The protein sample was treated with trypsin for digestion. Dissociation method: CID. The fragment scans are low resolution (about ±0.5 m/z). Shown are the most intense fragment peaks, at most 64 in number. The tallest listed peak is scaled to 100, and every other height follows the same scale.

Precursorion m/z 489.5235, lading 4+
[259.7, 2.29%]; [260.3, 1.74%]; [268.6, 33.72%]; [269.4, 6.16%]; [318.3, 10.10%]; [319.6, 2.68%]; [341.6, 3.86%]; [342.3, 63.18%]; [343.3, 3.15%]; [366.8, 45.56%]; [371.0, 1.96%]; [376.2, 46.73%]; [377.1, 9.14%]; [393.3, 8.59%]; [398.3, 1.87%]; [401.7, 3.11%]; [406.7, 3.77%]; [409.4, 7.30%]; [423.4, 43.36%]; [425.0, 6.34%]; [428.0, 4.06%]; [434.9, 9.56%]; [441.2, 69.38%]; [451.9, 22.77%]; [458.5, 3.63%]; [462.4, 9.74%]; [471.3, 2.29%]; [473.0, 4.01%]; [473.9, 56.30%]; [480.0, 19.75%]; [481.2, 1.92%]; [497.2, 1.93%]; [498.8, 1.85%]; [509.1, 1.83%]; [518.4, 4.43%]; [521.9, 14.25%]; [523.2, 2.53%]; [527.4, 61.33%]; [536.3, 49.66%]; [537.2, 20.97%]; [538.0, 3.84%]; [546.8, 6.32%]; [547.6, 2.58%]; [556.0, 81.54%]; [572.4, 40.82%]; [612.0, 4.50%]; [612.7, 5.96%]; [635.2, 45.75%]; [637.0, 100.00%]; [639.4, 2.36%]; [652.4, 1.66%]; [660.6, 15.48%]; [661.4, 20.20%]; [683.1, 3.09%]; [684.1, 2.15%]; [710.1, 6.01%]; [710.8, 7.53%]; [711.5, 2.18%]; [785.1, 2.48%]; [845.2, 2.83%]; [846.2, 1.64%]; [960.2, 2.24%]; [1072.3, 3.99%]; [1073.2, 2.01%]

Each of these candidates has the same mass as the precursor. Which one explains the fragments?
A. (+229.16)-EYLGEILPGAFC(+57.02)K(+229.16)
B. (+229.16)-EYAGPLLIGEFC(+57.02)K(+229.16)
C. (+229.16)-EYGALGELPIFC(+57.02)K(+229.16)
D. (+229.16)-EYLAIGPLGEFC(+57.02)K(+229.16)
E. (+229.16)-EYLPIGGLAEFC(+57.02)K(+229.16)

(+229.16)-EYLPIGGLAEFC(+57.02)K(+229.16), option E. The counts of b and y ions that match are 9 for A, 8 for B, 7 for C, 10 for D and 15 for E.

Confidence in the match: secure, 99%
Fragment matches: 268.6 [y2++], 318.3 [b3++], 342.3 [y3++], 366.8 [b4++], 376.2 [y1+], 377.1 [y1+ 13C], 406.7 [y4++], 451.9 [b6++], 480.0 [b7++], 527.4 [y7++], 536.3 [y2+], 537.2 [y2+ 13C], 556.0 [y8++], 572.4 [b9++], 635.2 [b3+], 637.0 [b10++], 660.6 [y10++], 845.2 [b5+], 846.2 [b5+ 13C]